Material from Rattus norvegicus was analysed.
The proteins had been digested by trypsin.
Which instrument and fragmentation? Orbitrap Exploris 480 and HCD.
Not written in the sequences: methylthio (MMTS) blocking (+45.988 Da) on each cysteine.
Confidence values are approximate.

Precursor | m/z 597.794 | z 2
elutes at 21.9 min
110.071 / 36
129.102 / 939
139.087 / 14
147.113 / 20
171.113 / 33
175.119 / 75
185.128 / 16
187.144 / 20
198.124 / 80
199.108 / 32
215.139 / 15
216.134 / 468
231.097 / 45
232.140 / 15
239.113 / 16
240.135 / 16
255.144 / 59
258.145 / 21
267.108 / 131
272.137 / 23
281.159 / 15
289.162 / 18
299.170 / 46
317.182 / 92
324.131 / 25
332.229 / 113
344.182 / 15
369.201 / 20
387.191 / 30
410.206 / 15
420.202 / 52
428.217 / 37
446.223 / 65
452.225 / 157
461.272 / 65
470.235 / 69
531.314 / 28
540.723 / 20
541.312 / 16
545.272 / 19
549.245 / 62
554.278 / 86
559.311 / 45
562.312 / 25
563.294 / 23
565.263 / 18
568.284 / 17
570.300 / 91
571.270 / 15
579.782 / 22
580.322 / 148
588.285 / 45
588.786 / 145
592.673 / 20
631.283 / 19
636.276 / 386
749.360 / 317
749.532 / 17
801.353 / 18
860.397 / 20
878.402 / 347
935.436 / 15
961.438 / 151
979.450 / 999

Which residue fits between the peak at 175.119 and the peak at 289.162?
Delta = 114.043; match: asparagine (N) (residue mass 114.043).

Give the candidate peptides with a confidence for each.
#1 SKTEISEMNR	near certain

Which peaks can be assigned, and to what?
y1 (175.119); y2 (289.162); y3 (420.202); y4 (549.245); y5 (636.276); y6 (749.360); y7 (878.402); y8 (979.450); y9++ (554.278); b2 (216.134); b3 (317.182); b4 (446.223); b5 (559.311); y2-NH3 (272.137); y7-H2O (860.397); y8-H2O (961.438); y9-H2O++ (545.272); b2-H2O (198.124); b2-NH3 (199.108); b3-H2O (299.170); b4-H2O (428.217); a5 (531.314); p-H2O++ (588.786); TE internal (231.097); TEI internal (344.182)

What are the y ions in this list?
y1, y2, y3, y4, y5, y6, y7, y8 and y9.